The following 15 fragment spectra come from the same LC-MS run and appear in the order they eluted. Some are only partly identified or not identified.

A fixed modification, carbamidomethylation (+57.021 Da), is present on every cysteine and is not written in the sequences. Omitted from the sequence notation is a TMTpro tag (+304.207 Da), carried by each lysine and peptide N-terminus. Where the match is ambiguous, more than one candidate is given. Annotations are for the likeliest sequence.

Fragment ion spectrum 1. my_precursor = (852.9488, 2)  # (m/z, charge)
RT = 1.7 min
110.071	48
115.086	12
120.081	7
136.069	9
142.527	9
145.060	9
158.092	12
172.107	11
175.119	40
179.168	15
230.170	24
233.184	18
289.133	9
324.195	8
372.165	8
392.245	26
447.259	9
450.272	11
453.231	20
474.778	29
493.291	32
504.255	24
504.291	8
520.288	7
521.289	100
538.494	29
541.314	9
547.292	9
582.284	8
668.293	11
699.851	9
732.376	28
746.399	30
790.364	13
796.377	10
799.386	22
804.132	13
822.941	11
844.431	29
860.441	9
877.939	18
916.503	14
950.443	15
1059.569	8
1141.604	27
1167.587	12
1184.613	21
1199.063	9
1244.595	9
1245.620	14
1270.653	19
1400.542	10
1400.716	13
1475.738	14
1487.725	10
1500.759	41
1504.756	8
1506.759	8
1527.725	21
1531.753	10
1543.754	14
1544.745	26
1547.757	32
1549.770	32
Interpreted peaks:
| m/z | ion |
|---|---|
| 175.119 | y(1) |
| 547.292 | y(5) |
| 732.376 | y(8) |
| 1184.613 | y(12) |
| 392.245 | b(1) |
| 521.289 | b(2) |
| 746.399 | b(4) |
| 860.441 | b(5) |
| 158.092 | y(1)-NH3 |
| 1167.587 | y(12)-NH3 |
| 493.291 | a(2) |
| 844.431 | p-NH3++ |
ID: SEPQNLGGAAGR(cit)SR, probability 90%

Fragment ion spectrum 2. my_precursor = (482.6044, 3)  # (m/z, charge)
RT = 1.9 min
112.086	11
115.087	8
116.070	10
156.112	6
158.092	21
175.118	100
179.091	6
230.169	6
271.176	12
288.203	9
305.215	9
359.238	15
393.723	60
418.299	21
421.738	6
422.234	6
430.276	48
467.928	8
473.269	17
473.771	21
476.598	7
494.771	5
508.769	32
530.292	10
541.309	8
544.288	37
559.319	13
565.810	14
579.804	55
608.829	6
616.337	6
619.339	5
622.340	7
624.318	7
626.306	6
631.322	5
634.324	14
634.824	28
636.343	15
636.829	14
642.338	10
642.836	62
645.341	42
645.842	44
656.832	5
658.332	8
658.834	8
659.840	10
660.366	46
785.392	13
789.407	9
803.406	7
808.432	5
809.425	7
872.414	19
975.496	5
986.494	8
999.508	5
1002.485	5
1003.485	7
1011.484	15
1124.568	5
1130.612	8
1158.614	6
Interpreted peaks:
| m/z | ion |
|---|---|
| 175.118 | y(1) |
| 288.203 | y(2) |
| 359.238 | y(3) |
| 430.276 | y(4) |
| 559.319 | y(5) |
| 660.366 | y(6) |
| 872.414 | y(8) |
| 418.299 | b(1) |
| 393.723 | b(4)++ |
| 508.769 | b(6)++ |
| 544.288 | b(7)++ |
| 1158.614 | b(8) |
| 579.804 | b(8)++ |
| 636.343 | b(9)++ |
| 158.092 | y(1)-NH3 |
| 271.176 | y(2)-NH3 |
| 541.309 | y(5)-H2O |
| 1011.484 | y(9)-NH3 |
| 999.508 | b(6)-NH3 |
| 1130.612 | a(8) |
| 476.598 | p-H2O+++ |
| 112.086 | imm(R-NH3) |
| 305.215 | whole tag |
ID: LRD(-h2o)DTEAAIR, probability 45%; alternatively LRDD(-h2o)TEAAIR, probability 45%
The site of the modification is ambiguous.

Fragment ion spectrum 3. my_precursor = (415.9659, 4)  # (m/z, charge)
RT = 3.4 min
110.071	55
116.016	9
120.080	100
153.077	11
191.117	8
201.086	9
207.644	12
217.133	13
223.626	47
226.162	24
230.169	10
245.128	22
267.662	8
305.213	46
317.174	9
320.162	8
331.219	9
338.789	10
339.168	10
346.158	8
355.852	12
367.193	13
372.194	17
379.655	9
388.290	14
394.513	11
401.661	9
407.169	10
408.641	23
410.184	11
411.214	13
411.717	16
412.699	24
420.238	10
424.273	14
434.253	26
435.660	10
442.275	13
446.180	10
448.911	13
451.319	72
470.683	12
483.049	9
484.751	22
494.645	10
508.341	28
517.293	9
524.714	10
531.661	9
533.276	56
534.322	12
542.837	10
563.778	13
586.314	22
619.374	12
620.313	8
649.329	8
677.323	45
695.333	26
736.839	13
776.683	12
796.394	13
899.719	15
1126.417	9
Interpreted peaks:
| m/z | ion |
|---|---|
| 451.319 | y(1) |
| 226.162 | y(1)++ |
| 508.341 | y(2) |
| 563.778 | y(7)++ |
| 434.253 | b(1) |
| 695.333 | b(3) |
| 619.374 | y(3)-H2O |
| 517.293 | b(2)-H2O |
| 677.323 | b(3)-H2O |
| 120.080 | imm(F) |
| 305.213 | whole tag |
ID: ETCFAE(-h2o)EGK, probability 30%; alternatively ETCFAEE(-h2o)GK, probability 30%; alternatively ET(-h2o)CFAEEGK, probability 15%
The site of the modification is ambiguous.

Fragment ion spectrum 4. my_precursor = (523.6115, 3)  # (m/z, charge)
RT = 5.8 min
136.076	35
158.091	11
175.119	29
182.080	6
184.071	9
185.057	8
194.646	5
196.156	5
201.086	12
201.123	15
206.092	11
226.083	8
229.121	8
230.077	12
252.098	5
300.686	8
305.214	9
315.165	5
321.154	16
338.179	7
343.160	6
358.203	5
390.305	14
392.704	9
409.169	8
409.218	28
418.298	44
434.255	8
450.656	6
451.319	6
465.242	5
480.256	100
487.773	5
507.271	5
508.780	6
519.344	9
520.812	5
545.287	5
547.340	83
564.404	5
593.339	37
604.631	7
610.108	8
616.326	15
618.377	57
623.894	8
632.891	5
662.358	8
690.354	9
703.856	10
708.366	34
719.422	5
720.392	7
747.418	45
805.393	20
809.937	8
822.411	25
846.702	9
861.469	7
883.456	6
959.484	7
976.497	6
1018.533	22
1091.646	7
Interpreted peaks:
| m/z | ion |
|---|---|
| 175.119 | y(1) |
| 338.179 | y(2) |
| 409.218 | y(3) |
| 480.256 | y(4) |
| 593.339 | y(5) |
| 708.366 | y(6) |
| 822.411 | y(7) |
| 418.298 | b(1) |
| 547.340 | b(2) |
| 618.377 | b(3) |
| 747.418 | b(4) |
| 861.469 | b(5) |
| 976.497 | b(6) |
| 158.091 | y(1)-NH3 |
| 321.154 | y(2)-NH3 |
| 390.305 | a(1) |
| 519.344 | a(2) |
| 719.422 | a(4) |
| 201.086 | int(EA) |
| 230.077 | int(NN(deam)) |
| 343.160 | int(NN(deam)L) |
| 136.076 | imm(Y) |
| 305.214 | whole tag |
ID: LEAENN(deam)LAAYR, probability 99%

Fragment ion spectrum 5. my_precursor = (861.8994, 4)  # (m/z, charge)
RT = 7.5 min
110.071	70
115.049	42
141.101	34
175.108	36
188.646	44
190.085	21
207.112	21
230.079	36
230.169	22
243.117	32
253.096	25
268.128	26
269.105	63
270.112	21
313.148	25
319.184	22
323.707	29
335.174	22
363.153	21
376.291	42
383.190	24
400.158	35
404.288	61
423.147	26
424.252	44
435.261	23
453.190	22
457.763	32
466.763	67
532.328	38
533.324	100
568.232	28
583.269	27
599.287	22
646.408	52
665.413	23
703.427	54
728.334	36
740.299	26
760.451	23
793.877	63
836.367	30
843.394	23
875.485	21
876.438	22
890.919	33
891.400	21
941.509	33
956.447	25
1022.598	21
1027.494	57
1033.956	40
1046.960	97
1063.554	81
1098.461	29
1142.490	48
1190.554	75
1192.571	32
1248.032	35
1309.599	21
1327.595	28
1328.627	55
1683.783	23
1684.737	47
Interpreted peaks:
| m/z | ion |
|---|---|
| 599.287 | y(4) |
| 728.334 | y(5) |
| 956.447 | y(7) |
| 1027.494 | y(8) |
| 1190.554 | y(9) |
| 1327.595 | y(10) |
| 1033.956 | y(17)++ |
| 404.288 | b(1) |
| 533.324 | b(2) |
| 646.408 | b(3) |
| 703.427 | b(4) |
| 760.451 | b(5) |
| 875.485 | b(6) |
| 1309.599 | y(10)-H2O |
| 1248.032 | y(21)-NH3++ |
| 376.291 | a(1) |
| 230.079 | int(GGD) |
| 453.190 | int(PSHM) |
| 110.071 | imm(H) |
ID: VEIGGDGQTTDGTEPSHMHYALDENYFR at M+1, probability 90%

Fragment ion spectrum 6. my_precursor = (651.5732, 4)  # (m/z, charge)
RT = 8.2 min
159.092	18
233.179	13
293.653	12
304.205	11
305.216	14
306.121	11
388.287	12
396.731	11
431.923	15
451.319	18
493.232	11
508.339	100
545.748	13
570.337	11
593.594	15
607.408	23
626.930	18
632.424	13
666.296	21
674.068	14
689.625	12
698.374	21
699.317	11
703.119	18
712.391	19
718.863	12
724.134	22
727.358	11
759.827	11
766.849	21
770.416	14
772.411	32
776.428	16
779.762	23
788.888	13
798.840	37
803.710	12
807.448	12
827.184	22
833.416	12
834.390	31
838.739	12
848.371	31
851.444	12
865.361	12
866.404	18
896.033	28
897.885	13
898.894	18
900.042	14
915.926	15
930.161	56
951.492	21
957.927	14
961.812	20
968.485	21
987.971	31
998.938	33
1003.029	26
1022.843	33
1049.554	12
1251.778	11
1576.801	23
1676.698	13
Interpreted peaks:
| m/z | ion |
|---|---|
| 451.319 | y(1) |
| 508.339 | y(2) |
| 607.408 | y(3) |
| 304.205 | y(3)++ |
| 851.444 | y(13)++ |
| 968.485 | y(15)++ |
| 305.216 | whole tag |
ID: M(ox)TDSFTEQADQVTAEVGK + a sodium ion in place of a proton (+21.982 Da) (site open), probability 40%

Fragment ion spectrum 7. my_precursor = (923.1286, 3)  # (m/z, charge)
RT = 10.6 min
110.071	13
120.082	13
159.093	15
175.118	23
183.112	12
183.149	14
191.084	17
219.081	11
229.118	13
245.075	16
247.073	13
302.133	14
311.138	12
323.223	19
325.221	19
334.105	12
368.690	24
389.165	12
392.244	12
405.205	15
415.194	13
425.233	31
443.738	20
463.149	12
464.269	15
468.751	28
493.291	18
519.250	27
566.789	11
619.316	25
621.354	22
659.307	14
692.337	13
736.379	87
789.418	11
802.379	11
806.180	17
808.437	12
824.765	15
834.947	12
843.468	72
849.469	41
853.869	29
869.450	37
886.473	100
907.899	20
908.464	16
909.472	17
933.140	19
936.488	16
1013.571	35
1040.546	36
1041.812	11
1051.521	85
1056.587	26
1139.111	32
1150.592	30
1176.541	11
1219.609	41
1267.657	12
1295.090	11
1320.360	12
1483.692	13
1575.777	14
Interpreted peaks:
| m/z | ion |
|---|---|
| 175.118 | y(1) |
| 405.205 | y(3) |
| 519.250 | y(4) |
| 789.418 | y(6) |
| 886.473 | y(7) |
| 443.738 | y(7)++ |
| 1056.587 | y(9) |
| 392.244 | b(1) |
| 493.291 | b(2) |
| 621.354 | b(3) |
| 736.379 | b(4) |
| 849.469 | b(5) |
| 936.488 | b(6) |
| 1051.521 | b(7) |
| 1150.592 | b(8) |
| 1483.692 | b(11) |
| 659.307 | y(5)-NH3 |
| 869.450 | y(7)-NH3 |
| 1267.657 | y(11)-NH3 |
| 1219.609 | b(9)-H2O |
| 191.084 | int(SM-CO) |
| 219.081 | int(SM) |
| 229.118 | int(DL) |
| 245.075 | int(DE) |
| 247.073 | int(MD) |
| 302.133 | int(SDV) |
| 334.105 | int(SMD) |
| 389.165 | int(SDVS) |
| 463.149 | int(SMDE) |
ID: STQDLSDVSMDEVGIPLR(cit)NTER, probability 90%

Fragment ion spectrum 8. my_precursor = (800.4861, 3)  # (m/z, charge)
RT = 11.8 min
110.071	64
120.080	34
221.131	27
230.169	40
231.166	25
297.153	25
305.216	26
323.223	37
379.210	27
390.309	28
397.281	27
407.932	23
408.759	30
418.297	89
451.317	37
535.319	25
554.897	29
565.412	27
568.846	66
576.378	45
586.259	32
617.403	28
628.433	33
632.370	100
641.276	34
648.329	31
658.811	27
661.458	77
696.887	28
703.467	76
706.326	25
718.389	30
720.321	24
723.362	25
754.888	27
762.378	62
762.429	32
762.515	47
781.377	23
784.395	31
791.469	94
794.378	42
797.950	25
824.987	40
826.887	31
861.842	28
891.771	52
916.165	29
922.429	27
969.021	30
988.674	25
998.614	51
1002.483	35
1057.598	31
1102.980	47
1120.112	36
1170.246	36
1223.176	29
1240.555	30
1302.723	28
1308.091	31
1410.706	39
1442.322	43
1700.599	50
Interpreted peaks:
| m/z | ion |
|---|---|
| 451.317 | y(1) |
| 661.458 | y(3) |
| 988.674 | y(6) |
| 418.297 | b(1) |
| 628.433 | b(3) |
| 998.614 | b(6) |
| 632.370 | b(8)++ |
| 762.429 | b(10)++ |
| 696.887 | b(9)-H2O++ |
| 390.309 | a(1) |
| 379.210 | int(LHQ) |
| 718.389 | int(PLQELH) |
| 110.071 | imm(H) |
ID: IPLQELHQM(ox)ILTPIK at M+1, probability 99%

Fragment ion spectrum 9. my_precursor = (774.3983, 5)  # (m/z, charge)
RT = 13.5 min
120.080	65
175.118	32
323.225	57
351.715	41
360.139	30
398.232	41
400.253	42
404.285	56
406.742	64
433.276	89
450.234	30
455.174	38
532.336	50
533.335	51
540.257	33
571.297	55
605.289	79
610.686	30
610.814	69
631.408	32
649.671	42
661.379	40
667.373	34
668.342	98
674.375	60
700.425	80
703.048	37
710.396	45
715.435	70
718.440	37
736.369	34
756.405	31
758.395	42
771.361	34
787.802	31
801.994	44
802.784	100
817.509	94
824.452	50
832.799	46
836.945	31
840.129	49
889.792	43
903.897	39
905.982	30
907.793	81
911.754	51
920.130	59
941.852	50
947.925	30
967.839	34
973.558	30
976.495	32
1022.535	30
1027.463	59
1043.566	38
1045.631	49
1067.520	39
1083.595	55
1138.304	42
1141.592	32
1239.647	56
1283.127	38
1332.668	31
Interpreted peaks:
| m/z | ion |
|---|---|
| 175.118 | y(1) |
| 674.375 | y(6) |
| 1141.592 | y(11) |
| 571.297 | y(11)++ |
| 668.342 | y(13)++ |
| 433.276 | b(1) |
| 532.336 | b(2) |
| 631.408 | b(3) |
| 718.440 | b(4) |
| 817.509 | b(5) |
| 610.814 | y(12)-H2O++ |
| 700.425 | b(4)-H2O |
| 450.234 | int(PPPAS) |
| 605.289 | int(PESPPP) |
| 120.080 | imm(F) |
| 533.335 | b(2) 13C |
ID: QVVSVVQDEEVGLPFEASPESPPPASPDGVTEIR at M+2, probability 90%

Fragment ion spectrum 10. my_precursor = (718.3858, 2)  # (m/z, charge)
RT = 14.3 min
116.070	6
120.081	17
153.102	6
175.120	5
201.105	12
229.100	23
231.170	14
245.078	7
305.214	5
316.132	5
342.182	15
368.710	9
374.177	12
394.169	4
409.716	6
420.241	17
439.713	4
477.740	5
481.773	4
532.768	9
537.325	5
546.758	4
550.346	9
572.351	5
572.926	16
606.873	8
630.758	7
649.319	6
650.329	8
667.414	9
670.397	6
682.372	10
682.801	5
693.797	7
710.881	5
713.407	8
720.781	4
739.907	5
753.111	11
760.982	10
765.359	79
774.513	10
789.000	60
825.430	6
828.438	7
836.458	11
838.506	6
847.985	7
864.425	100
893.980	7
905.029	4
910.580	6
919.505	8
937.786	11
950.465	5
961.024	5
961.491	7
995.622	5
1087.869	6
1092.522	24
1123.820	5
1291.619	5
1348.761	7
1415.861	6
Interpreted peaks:
| m/z | ion |
|---|---|
| 231.170 | y(2) |
| 572.351 | y(5) |
| 420.241 | b(1) |
| 650.329 | b(3) |
| 765.359 | b(4) |
| 864.425 | b(5) |
| 961.491 | b(6) |
| 1092.522 | b(7) |
| 342.182 | int(PMI) |
| 305.214 | whole tag |
ID: DTEDVPMILV, probability 99%

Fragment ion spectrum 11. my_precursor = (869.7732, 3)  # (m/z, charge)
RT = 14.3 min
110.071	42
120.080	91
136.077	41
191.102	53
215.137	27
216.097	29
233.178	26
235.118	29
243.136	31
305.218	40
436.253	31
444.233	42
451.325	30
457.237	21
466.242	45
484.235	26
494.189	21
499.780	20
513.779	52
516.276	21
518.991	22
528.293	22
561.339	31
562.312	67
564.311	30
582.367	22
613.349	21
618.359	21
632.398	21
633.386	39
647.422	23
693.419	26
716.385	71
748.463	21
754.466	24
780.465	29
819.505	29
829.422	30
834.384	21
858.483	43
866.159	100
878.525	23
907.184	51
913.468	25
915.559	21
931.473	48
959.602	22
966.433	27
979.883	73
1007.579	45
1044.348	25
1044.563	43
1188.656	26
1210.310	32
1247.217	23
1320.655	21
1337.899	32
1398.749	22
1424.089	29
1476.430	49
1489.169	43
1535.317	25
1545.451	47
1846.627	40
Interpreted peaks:
| m/z | ion |
|---|---|
| 191.102 | y(2) |
| 562.312 | b(2) |
| 716.385 | b(4) |
| 931.473 | b(6) |
| 1044.563 | b(7) |
| 528.293 | y(5)-H2O |
| 913.468 | b(6)-H2O |
| 120.080 | imm(F) |
ID: EQPGNTISAGQEDFPSVLLETA, probability 60%

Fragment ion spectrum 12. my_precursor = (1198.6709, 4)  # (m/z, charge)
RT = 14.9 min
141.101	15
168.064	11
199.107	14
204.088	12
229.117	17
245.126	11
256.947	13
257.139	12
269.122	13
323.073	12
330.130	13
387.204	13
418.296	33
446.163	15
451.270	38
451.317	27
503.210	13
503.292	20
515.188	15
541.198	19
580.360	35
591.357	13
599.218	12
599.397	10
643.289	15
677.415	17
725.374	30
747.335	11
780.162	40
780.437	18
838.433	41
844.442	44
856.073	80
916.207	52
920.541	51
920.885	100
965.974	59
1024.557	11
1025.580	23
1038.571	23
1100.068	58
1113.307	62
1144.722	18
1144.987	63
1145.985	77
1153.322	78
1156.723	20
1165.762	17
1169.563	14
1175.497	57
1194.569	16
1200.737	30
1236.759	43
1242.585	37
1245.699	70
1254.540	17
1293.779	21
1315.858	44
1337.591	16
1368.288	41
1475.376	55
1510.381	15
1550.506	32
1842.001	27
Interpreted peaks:
| m/z | ion |
|---|---|
| 451.317 | y(1) |
| 580.360 | y(2) |
| 780.437 | y(4) |
| 1024.557 | y(6) |
| 418.296 | b(1) |
| 856.073 | b(7)++ |
| 1200.737 | b(14)++ |
| 920.541 | b(18)+++ |
| 1510.381 | b(20)++ |
ID: LKPAFIKPYGTVTAANSSFLTDGASAMLIMAEEK at M+2, probability 90%

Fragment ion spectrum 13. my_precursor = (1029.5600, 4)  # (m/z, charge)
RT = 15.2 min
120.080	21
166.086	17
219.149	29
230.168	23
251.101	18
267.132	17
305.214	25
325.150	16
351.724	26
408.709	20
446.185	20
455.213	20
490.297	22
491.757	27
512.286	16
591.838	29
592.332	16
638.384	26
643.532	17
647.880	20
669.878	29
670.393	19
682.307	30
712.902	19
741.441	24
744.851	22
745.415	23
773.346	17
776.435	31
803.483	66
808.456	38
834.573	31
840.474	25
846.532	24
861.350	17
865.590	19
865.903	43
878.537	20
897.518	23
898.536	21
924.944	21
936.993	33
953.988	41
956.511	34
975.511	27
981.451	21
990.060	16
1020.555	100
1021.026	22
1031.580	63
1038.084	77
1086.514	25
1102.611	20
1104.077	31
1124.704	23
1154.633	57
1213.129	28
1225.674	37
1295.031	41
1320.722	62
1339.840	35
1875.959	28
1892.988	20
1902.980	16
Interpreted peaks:
| m/z | ion |
|---|---|
| 741.441 | y(13)++ |
| 897.518 | y(16)++ |
| 1038.084 | y(19)++ |
| 1102.611 | y(20)++ |
| 865.590 | b(2) |
| 647.880 | b(6)++ |
| 776.435 | b(8)++ |
| 840.474 | b(9)++ |
| 1892.988 | b(11)-NH3 |
| 305.214 | whole tag |
ID: KQSDNLEQQETEPPSALQSPLGCLLSLLRPR at M+2, probability 90%

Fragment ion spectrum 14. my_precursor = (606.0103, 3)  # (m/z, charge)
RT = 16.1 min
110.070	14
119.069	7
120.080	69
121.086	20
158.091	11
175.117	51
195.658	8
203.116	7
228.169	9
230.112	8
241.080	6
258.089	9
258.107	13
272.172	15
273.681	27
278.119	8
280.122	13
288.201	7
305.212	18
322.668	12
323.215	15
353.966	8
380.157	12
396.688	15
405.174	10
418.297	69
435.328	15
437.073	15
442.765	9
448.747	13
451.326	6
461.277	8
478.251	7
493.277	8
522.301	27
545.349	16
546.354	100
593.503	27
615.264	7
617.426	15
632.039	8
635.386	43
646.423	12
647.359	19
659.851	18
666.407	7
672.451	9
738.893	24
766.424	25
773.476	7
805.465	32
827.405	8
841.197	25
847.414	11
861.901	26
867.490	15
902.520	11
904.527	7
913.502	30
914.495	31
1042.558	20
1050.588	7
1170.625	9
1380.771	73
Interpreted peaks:
| m/z | ion |
|---|---|
| 175.117 | y(1) |
| 288.201 | y(2) |
| 522.301 | y(4) |
| 635.386 | y(5) |
| 766.424 | y(6) |
| 913.502 | y(7) |
| 418.297 | b(1) |
| 546.354 | b(2) |
| 773.476 | b(4) |
| 902.520 | b(5) |
| 158.091 | y(1)-NH3 |
| 617.426 | a(3) |
| 230.112 | int(QE-CO) |
| 258.107 | int(QE) |
| 405.174 | int(QEF) |
| 120.080 | imm(F) |
| 305.212 | whole tag |
ID: LQVQEFMLSFLR at M+1, probability 99%

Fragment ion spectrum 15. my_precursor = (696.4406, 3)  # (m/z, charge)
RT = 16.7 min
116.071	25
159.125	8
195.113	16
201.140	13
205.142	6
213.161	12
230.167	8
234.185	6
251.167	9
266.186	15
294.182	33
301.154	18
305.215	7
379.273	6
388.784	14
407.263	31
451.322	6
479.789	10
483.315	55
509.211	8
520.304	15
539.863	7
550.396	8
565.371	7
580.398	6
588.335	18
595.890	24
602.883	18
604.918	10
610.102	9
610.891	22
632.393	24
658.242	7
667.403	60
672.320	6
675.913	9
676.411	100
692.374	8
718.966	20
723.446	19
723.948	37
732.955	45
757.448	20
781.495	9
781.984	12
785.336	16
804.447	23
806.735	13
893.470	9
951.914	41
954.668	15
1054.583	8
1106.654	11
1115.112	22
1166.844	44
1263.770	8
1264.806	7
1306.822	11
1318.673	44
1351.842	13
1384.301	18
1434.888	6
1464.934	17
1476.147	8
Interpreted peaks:
| m/z | ion |
|---|---|
| 483.315 | b(3)++ |
| 539.863 | b(4)++ |
| 1264.806 | b(5) |
| 1351.842 | b(6) |
| 676.411 | b(6)++ |
| 1464.934 | b(7) |
| 732.955 | b(7)++ |
| 781.495 | b(8)++ |
| 667.403 | b(6)-H2O++ |
| 723.948 | b(7)-H2O++ |
| 294.182 | int(PPV) |
| 305.215 | whole tag |
ID: KLDLWSLPPVLVV, probability 95%

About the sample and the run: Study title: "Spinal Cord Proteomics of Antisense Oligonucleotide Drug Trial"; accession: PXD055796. In terms of species, the sample is from Homo sapiens. Recorded for this sample: run type: fraction series; material: spinal cord tissue; extract: high-pH reversed-phase peptide fraction; fraction: 49. The digestion used trypsin. MS2 spectra: HCD, acquired on Orbitrap Astral.